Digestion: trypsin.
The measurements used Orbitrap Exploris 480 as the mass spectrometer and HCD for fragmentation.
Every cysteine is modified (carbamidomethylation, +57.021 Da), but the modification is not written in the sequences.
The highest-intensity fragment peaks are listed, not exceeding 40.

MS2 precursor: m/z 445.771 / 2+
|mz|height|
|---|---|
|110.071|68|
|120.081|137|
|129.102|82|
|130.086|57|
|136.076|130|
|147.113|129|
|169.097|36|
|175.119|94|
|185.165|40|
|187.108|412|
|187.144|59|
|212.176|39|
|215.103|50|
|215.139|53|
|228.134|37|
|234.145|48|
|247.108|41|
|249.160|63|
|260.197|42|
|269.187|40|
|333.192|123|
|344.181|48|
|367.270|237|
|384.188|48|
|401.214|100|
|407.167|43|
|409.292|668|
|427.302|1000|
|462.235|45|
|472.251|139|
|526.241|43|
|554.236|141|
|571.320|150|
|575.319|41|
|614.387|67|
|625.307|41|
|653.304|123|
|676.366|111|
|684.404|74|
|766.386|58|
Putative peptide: LYSPIGLK
Estimated probability: 90%
PTMs: none
Formula: C43H71N9O11
Order not shown by the fragments: L1-Y2, S3-G6
Annotated peaks:
- 136.076: Imm-Y
- 147.113: y1+
- 129.102: y1-H2O+
- 614.387: y6+
- 249.160: a2+
- 130.086: y1-NH3+
- 260.197: y2+